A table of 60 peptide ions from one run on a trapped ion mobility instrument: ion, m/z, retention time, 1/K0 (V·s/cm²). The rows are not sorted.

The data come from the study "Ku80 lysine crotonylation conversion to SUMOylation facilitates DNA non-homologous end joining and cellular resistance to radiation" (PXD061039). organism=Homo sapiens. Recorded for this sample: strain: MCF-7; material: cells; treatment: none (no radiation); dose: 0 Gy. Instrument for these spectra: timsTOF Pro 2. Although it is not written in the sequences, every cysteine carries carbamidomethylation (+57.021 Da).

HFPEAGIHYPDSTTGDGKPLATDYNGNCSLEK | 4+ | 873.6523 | 34.1 min | 1.012
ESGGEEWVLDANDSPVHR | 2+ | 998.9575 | 36.5 min | 1.173
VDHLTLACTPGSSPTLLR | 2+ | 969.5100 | 41.2 min | 1.172
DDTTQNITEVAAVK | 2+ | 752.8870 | 30.9 min | 1.031
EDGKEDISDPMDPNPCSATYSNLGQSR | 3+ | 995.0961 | 36.9 min | 1.014
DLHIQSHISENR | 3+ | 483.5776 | 9.6 min | 0.825
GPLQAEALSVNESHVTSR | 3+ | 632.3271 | 26.5 min | 0.936
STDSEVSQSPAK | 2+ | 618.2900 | 2.3 min | 0.891
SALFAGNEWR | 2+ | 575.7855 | 34.6 min | 0.905
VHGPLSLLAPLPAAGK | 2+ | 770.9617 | 52.9 min | 1.051
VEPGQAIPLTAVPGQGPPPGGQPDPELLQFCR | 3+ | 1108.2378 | 72.8 min | 1.098
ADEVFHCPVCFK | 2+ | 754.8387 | 31.5 min | 1.024
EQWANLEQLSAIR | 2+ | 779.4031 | 56.7 min | 1.033
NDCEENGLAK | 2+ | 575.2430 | 0.3 min | 0.891
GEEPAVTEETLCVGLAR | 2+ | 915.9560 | 46.2 min | 1.120
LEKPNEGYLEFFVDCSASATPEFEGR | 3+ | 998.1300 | 70.6 min | 1.030
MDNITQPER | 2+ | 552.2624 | 8.4 min | 0.861
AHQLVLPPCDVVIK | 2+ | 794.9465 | 39.5 min | 1.065
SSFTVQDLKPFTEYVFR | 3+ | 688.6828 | 73.5 min | 0.874
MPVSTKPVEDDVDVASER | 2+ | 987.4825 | 26.6 min | 1.169
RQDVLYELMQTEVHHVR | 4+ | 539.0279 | 44.8 min | 0.820
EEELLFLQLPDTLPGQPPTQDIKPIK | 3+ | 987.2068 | 79.4 min | 1.052
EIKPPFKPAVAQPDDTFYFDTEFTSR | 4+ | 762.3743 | 61.6 min | 0.891
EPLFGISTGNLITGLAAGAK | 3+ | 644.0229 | 79.1 min | 0.921
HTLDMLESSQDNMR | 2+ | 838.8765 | 24.2 min | 1.082
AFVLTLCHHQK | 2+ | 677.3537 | 14.5 min | 1.021
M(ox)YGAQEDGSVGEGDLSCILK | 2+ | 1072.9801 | 50.0 min | 1.183
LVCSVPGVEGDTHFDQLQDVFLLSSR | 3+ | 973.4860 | 77.1 min | 1.044
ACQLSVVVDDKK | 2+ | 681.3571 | 13.4 min | 1.005
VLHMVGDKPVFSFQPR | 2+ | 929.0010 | 38.9 min | 1.182
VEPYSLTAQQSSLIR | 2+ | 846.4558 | 41.3 min | 1.087
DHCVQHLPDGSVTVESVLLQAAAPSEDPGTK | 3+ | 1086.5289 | 61.5 min | 1.084
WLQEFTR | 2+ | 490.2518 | 30.8 min | 0.838
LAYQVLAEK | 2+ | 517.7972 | 25.0 min | 0.858
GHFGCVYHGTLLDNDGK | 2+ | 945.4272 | 22.6 min | 1.142
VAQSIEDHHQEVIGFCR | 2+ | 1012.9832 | 20.3 min | 1.208
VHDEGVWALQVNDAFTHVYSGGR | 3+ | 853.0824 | 58.3 min | 0.987
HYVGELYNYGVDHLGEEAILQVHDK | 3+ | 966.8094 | 55.0 min | 1.150
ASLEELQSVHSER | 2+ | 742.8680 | 15.7 min | 1.084
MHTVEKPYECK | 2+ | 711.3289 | 4.3 min | 1.002
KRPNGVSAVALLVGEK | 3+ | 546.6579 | 28.5 min | 0.815
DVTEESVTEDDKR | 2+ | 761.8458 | 7.7 min | 1.046
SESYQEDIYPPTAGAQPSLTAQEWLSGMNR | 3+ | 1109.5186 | 73.2 min | 1.083
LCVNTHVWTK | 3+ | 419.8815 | 20.3 min | 0.757
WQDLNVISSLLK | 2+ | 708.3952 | 77.1 min | 1.016
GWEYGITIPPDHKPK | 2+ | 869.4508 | 30.2 min | 1.141
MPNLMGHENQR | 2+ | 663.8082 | 11.1 min | 0.984
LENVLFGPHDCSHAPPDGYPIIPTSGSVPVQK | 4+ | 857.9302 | 56.6 min | 1.149
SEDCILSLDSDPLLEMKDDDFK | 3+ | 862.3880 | 75.8 min | 0.972
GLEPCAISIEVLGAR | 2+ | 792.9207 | 63.0 min | 1.053
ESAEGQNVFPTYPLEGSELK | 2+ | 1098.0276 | 56.2 min | 1.232
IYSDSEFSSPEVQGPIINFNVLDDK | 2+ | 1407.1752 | 78.1 min | 1.338
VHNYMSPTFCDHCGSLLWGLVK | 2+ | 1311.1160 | 60.8 min | 1.348
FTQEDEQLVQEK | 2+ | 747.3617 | 18.2 min | 1.031
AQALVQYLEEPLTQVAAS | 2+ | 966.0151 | 81.3 min | 1.168
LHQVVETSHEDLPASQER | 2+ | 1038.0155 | 10.7 min | 1.213
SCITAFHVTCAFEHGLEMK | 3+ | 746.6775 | 49.5 min | 1.002
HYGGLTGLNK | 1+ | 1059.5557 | 8.1 min | 1.068
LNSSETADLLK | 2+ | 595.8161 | 24.9 min | 0.922
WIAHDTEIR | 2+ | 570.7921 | 11.6 min | 0.929